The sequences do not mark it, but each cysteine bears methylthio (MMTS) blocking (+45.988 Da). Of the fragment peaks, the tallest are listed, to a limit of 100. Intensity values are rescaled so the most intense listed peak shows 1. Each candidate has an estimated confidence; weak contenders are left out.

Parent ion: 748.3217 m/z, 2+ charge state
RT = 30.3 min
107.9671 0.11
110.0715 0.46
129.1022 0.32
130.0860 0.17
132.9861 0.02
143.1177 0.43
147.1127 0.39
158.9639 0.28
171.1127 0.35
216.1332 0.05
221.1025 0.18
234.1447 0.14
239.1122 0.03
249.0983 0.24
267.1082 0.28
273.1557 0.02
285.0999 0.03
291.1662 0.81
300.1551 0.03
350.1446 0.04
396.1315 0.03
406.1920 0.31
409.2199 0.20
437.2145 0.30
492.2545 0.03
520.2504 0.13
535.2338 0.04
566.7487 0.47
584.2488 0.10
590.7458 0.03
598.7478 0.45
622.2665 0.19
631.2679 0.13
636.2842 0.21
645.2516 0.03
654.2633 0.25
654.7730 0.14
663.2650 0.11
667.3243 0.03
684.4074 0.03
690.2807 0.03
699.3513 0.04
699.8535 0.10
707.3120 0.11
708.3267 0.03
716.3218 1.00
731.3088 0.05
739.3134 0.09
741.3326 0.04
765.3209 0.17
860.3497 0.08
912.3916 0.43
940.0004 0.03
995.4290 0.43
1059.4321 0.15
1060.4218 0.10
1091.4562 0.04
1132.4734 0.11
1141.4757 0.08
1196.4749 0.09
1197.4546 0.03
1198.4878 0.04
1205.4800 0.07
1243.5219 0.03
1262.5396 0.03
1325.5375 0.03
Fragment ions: 147.1127 -> y(1) +K | 234.1447 -> y(2) +S | 291.1662 -> y(3) +G | 406.1920 -> y(4) +D | 535.2338 -> y(5) +E | 636.2842 -> y(6) +T | 765.3209 -> y(7) +E | 912.3916 -> y(8) +F | 1059.4321 -> y(9) +M(+15.99) | 1196.4749 -> y(10) +H | 598.7478 -> y(10)++ | 1325.5375 -> y(11) +E | 663.2650 -> y(11)++ | 171.1127 -> b(2) +AV | 300.1551 -> b(3) +E | 437.2145 -> b(4) +H | 584.2488 -> b(5) +M(+15.99) | 731.3088 -> b(6) +F | 860.3497 -> b(7) +E | 1205.4800 -> b(10) +TED | 129.1022 -> y(1)-H2O | 130.0860 -> y(1)-NH3 | 216.1332 -> y(2)-H2O | 273.1557 -> y(3)-H2O | 995.4290 -> y(9)-CH4SO | 566.7487 -> y(10)-CH4SO++ | 631.2679 -> y(11)-CH4SO++ | 654.2633 -> y(11)-H2O++ | 520.2504 -> b(5)-CH4SO | 1141.4757 -> b(10)-CH4SO | 143.1177 -> a(2) | 409.2199 -> a(4) | 716.3218 -> precursor-CH4SO++ | 739.3134 -> precursor-H2O++ | 239.1122 -> int. EH-CO | 249.0983 -> int. EH-H2O | 267.1082 -> int. EH | 285.0999 -> int. HM(+15.99) | 110.0715 -> imm. H
Top candidate: AVEHM(+15.99)FETEDGSK (0.99)
PTMs: oxidation on M5
Molecular formula: C62H94N16O25S
Calculated mass: 1494.6297 Da
Matched intensity: 83%
Backbone bonds with an ion: 11 of 12
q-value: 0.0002
Protein match: Spindlin-1 (SPIN1, Q9Y657)
Position in protein: 136-148
Organism: Homo sapiens
Stretches of unproven order: A1-V2

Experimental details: This one is from Homo sapiens. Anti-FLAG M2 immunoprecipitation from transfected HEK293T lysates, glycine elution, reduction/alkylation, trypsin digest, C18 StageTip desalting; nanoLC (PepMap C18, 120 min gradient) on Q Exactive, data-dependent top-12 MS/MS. The sample: strain: HEK293T; material: cells (anti-FLAG immunoprecipitate); time: 48 h after transfection. Protein digestion was performed with trypsin. Fragmentation by HCD; spectra measured on Q Exactive.